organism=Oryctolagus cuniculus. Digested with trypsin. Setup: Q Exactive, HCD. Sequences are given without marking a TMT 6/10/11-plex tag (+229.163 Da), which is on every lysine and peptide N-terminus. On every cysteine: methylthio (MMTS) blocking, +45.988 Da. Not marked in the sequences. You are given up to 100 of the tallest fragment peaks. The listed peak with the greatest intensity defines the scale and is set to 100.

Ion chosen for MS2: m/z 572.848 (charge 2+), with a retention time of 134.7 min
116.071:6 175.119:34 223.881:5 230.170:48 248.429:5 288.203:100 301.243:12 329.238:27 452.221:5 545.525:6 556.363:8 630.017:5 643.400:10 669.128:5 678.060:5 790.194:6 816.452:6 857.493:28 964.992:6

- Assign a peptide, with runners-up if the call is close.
  VINSVDIR (prob. 98%)

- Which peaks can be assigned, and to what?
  {"175.12": "y1", "230.17": "tag ion", "288.20": "y2", "301.24": "a1", "329.24": "b1", "556.36": "b3", "643.40": "b4", "816.45": "y7", "857.49": "b6"}

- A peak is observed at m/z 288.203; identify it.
  mz=288.203; ion=y2; description=the last 2 residues (IR), charge 1+